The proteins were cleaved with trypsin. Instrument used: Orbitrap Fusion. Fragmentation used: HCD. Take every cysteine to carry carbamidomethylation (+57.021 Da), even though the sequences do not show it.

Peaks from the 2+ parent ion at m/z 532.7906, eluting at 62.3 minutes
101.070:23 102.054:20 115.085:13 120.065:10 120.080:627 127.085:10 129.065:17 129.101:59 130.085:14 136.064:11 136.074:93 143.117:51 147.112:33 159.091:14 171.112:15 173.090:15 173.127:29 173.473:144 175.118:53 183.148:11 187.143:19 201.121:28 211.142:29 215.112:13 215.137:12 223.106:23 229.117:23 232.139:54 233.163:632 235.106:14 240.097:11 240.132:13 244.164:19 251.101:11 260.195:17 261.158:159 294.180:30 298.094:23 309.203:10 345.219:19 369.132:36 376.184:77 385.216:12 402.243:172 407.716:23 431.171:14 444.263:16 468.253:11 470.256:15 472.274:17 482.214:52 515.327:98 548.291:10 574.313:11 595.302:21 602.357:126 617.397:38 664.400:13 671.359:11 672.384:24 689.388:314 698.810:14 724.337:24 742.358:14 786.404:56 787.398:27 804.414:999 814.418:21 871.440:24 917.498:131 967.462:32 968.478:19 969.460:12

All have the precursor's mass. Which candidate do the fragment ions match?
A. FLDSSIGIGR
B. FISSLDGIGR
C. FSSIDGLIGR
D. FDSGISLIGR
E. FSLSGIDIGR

A
Matched b and y fragment ions: 11 for A, 7 for B, 6 for C, 4 for D and 5 for E.

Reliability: almost certain, 99%
Assigned peaks: 804.414 -> y8, 233.163 -> a2, 120.080 -> imm(F), 689.388 -> y7, 402.243 -> y4, 261.158 -> b2, 917.498 -> y9, 602.357 -> y6, 515.327 -> y5, 376.184 -> b3, 786.404 -> y8-H2O, 232.139 -> y2, 175.118 -> y1, 143.117 -> int. IG-CO, 173.127 -> int. SI-CO, 201.121 -> int. SI, 229.117 -> int. LD, 345.219 -> y3, 171.112 -> int. IG, 215.112 -> y2-NH3, 385.216 -> y4-NH3
Further peaks fit a co-eluting peptide: CHAIIEEQPLIFK/3 at m/z 533.29, with 147.112 -> y1, 294.180 -> y2, 298.094 -> b2, 369.132 -> b3, 482.214 -> b4, 595.302 -> b5, 617.397 -> y5, 724.337 -> b6